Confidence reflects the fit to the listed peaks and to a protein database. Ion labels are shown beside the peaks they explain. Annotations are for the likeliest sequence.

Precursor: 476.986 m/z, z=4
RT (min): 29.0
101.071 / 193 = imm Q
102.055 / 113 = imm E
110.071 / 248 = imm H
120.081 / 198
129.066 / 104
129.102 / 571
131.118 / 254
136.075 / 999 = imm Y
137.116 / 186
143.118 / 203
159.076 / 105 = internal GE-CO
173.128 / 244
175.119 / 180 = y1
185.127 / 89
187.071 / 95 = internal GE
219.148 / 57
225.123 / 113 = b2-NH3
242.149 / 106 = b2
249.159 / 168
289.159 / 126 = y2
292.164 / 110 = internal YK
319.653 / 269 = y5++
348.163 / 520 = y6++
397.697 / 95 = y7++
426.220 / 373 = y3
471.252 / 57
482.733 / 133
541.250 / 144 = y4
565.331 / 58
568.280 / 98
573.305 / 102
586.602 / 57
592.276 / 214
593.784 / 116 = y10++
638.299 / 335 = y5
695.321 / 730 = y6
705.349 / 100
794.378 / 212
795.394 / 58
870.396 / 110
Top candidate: IQGEYKYTQVGPDHNR 99%
Modifications: none
Formula: C83H125N25O27
Calculated monoisotopic mass: 1903.9177 Da
Bond coverage: 9 of 15
Species: Homo sapiens

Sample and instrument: The sample under study is from Homo sapiens. Experimental condition: material: UPS1 protein standard spike-in; dose: 600 fmol UPS1; method: Q Exactive shotgun LC-MS/MS. Proteolysis was carried out with trypsin. How were the ions fragmented? By HCD.